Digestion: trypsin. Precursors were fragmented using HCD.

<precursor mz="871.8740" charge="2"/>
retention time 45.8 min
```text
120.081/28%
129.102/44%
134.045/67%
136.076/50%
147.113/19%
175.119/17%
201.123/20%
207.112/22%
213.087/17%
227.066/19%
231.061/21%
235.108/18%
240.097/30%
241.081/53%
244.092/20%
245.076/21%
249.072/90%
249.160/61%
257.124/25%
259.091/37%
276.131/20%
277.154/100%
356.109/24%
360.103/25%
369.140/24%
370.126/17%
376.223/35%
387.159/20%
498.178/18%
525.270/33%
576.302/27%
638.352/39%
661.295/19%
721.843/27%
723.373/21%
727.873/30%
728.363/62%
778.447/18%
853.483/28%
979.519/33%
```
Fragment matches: 134.045 y1, 249.072 y2, 277.154 b2, 376.223 b3, 576.302 b5, 723.373 b6, 231.061 y2-H2O, 360.103 y3-H2O, 249.160 a2, 227.066 int ED-H2O, 241.081 int EE-H2O, 245.076 int ED, 257.124 int QQ, 259.091 int EE, 120.081 F immonium, 136.076 Y immonium
Candidate: LYVAEFQQQEEEDD
ID confidence: 0.90
Mods: none; Formula: C75H107N17O31; Monoisotopic mass: 1741.7319 Da; Share of listed intensity explained: 52%; Bonds covered: 6 of 13; Residues whose order the peaks leave open: L1-Y2, A4-E5, Q7-E12